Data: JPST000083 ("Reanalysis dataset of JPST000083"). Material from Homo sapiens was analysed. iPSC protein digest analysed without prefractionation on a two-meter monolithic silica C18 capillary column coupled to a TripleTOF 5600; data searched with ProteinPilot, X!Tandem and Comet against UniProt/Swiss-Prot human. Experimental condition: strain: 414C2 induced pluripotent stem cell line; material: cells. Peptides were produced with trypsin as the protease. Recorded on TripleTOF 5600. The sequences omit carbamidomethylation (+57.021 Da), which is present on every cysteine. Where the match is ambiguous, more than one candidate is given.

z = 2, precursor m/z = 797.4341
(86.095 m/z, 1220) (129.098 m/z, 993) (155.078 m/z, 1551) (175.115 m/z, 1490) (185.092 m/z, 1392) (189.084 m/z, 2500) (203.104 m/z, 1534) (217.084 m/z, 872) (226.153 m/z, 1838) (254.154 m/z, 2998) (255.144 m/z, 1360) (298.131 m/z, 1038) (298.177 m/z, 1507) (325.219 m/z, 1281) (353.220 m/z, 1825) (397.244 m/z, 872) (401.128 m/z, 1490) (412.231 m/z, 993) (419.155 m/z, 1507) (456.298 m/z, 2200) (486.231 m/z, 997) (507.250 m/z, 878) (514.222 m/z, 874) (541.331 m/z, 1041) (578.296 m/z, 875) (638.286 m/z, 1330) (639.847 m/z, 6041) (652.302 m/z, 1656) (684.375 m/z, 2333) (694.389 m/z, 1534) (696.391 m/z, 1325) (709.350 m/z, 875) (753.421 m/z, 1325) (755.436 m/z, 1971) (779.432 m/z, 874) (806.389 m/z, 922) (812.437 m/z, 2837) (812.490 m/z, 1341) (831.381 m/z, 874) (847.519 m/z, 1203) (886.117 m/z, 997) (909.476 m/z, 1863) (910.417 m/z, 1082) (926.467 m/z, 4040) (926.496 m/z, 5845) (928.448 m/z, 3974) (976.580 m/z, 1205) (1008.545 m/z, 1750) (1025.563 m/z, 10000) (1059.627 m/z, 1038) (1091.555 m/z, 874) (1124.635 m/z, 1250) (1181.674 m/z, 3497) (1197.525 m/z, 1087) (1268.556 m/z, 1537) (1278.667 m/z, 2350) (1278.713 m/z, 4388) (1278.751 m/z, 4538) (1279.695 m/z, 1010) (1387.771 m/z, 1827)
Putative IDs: {"TTLPGVVNGANNPAIR": "90%"}
Mods: none
Calculated mass: 1592.8635 Da
Precursor mass error: -6.1 ppm
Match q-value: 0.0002
Order not fixed by the main ion series: P4-G5, G9-A10, P13-R16
Interpreted peaks:
m/z 456.298: y4
m/z 684.375: y6
m/z 812.437: y8
m/z 926.467: y9
m/z 1025.563: y10
m/z 1124.635: y11
m/z 1278.713: y13
m/z 639.847: y13^2
m/z 696.391: y14^2
m/z 203.104: b2
m/z 185.092: b2-H2O
m/z 298.177: b3-H2O
m/z 353.220: int PGVV
m/z 86.095: L/I immonium